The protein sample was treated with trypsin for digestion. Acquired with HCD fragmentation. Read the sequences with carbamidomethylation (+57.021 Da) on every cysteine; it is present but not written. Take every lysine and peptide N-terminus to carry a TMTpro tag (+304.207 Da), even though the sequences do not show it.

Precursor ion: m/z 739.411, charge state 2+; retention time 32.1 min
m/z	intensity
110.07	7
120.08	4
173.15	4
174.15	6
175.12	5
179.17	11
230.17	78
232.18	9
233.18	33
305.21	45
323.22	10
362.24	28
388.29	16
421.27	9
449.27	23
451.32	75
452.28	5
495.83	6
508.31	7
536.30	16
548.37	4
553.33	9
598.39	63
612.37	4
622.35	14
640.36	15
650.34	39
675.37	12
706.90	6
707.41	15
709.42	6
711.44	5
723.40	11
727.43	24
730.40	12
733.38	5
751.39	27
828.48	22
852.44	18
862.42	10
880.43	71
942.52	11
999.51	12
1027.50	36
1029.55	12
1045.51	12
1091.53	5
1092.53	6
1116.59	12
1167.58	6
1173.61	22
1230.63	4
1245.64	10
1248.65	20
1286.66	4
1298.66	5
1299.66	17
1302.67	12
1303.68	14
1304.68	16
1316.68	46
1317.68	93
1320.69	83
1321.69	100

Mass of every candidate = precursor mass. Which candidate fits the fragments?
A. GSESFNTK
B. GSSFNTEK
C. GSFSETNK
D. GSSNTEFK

Answer: D (GSSNTEFK). Match counts for b and y ions: 6 for A, 8 for B, 6 for C and 14 for D.

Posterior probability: 99%
Matched peaks:
451.32 y1
880.43 b6
598.39 y2
305.21 intact tag
650.34 b4
1027.50 b7
362.24 b1
751.39 b5
727.43 y3
449.27 b2
828.48 y4
852.44 a6
536.30 b3
622.35 a4
1029.55 y6
1116.59 y7
999.51 a7
730.40 precursor-H2O++
942.52 y5
723.40 a5
862.42 b6-H2O
421.27 a2
508.31 a3
709.42 y3-H2O
733.38 b5-H2O
120.08 imm(F)